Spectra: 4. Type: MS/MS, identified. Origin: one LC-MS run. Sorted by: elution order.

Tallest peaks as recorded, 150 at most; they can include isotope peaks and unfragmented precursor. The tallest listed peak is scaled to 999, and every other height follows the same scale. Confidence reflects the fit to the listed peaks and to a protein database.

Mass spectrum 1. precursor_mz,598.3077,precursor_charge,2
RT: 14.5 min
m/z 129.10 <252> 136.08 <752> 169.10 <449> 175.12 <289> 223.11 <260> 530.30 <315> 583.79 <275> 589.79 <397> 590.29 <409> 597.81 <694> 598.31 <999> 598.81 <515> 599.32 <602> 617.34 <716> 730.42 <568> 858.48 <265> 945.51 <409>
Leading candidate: YSSQLSQVQR
Match confidence: near certain
Backbone bonds with an ion: 5 of 9
Marked peaks: precursor++ at 598.31 | imm(Y) at 136.08 | y5 at 617.34 | y6 at 730.42 | precursor++ isotope at 598.81 | precursor-NH3++ isotope at 590.29 | y8 at 945.51 | precursor-NH3++ at 589.79 | y1 at 175.12 | y7 at 858.48 | a2 at 223.11

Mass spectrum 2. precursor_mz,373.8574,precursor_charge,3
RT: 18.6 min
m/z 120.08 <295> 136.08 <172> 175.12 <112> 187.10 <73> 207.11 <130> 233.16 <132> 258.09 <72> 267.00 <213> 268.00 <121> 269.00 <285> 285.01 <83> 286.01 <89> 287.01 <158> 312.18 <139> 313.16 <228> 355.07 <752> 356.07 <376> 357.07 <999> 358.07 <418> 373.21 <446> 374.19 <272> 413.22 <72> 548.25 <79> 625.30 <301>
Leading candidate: LFAYPDTHR
Match confidence: very likely
Backbone bonds with an ion: 4 of 8
Marked peaks: y5 at 625.30 | imm(F) at 120.08 | y5++ at 313.16 | imm(Y) at 136.08 | y2 at 312.18 | a2 at 233.16 | y1 at 175.12 | y3 at 413.22

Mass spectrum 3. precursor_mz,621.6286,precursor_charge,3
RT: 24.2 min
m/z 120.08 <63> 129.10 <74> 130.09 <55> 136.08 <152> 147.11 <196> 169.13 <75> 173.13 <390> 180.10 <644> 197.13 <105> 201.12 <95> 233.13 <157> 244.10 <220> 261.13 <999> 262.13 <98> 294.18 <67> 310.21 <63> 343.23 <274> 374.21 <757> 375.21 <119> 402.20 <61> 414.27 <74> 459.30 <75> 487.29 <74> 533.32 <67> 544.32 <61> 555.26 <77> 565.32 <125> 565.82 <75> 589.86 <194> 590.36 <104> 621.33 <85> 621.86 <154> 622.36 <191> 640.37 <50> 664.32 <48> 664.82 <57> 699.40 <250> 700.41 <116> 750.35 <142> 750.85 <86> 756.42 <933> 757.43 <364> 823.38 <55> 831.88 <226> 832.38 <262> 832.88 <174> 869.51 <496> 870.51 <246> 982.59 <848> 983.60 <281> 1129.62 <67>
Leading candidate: SLYGDHDRFVDTYFK
Match confidence: very likely
Backbone bonds with an ion: 5 of 14
Marked peaks: a2 at 173.13 | y13++ isotope at 832.38 | y13++ at 831.88 | y1 at 147.11 | y13++ 2nd isotope at 832.88 | imm(Y) at 136.08 | y12++ at 750.35 | b2 at 201.12 | y12++ isotope at 750.85 | y1-H2O at 129.10 | y2 at 294.18 | imm(F) at 120.08 | y10++ isotope at 664.82 | y1-NH3 at 130.09 | y10++ at 664.32
Likely also present: IM[+15.9949]LLGPTSAPVK (2+, m/z 621.86): b2 at 261.13 | y3 at 343.23 | b3 at 374.21 | y4 at 414.27 | b4 at 487.29 | b5 at 544.32 | y7 at 699.40 | y8 at 756.42 | y9 at 869.51 | y10 at 982.59 | y11 at 1129.62

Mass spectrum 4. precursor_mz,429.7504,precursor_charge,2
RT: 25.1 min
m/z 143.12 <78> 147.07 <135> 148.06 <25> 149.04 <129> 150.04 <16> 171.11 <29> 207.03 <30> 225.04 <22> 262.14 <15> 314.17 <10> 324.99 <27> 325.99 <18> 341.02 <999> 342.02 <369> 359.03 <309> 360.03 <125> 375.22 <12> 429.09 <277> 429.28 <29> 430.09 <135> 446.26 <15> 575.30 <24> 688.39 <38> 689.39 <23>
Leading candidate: GLLEALDK
Match confidence: very likely
Backbone bonds with an ion: 5 of 7
Marked peaks: a2 at 143.12 | y6 at 688.39 | b2 at 171.11 | y5 at 575.30 | y6 isotope at 689.39 | y2 at 262.14 | y4 at 446.26 | y3 at 375.22

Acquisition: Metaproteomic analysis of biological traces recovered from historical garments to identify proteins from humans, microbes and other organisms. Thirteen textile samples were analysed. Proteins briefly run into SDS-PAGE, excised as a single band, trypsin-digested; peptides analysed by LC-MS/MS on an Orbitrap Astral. Sample details: material: biological traces on historical clothing; extract: SDS-PAGE single band, trypsin digest. Proteolysis: trypsin. The mass spectrometer used for acquisition was Orbitrap Astral.